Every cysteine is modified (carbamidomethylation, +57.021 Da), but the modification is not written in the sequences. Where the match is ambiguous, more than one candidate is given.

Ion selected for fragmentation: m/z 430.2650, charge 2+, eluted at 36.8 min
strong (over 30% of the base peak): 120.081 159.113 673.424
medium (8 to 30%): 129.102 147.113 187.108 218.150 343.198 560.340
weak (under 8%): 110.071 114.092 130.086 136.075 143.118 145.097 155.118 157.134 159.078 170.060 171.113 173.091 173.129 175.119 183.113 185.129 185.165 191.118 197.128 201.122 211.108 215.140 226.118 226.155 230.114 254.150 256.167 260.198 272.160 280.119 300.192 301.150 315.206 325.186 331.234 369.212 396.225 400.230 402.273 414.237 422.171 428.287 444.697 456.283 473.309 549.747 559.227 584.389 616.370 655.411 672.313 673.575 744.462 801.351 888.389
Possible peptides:
- SVLSAALAK	99%
PTMs: none; Theoretical neutral mass: 858.5175 Da; Precursor error: -2.3 ppm; Explained intensity: 68%; Bond coverage: 7 of 8; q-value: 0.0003; From protein: PDZ domain-containing protein 8 (Pdzd8, B9EJ80); Protein's organism: Mus musculus; Precursor neutral mass: 858.515 Da; Order taken from the database: S1-V2
Fragment annotation:
129.102  y1-H2O
130.086  y1-NH3
147.113  y1
157.134  internal AL-CO
159.078  internal SA
159.113  a2
185.129  internal AL
187.108  b2
201.122  y2-NH3
218.150  y2
230.114  internal SAA
256.167  internal AAL
272.160  y6-NH3^2
300.192  b3
331.234  y3
343.198  internal LSAA
369.212  b4-H2O
402.273  y4
456.283  y5-NH3
473.309  y5
560.340  y6
655.411  y7-H2O
673.424  y7

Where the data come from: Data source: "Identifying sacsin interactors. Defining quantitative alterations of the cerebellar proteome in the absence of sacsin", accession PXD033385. Organisms in this study: Homo sapiens and Mus musculus. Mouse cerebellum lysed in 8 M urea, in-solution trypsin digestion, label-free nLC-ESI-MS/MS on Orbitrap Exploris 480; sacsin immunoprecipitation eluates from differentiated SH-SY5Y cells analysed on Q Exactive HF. The sample: strain: C57BL/6; material: cerebellum; genotype: wild type; extract: whole tissue lysate (8 M urea); method: Orbitrap Exploris 480. Proteolytic enzyme: trypsin. Fragmentation used: HCD.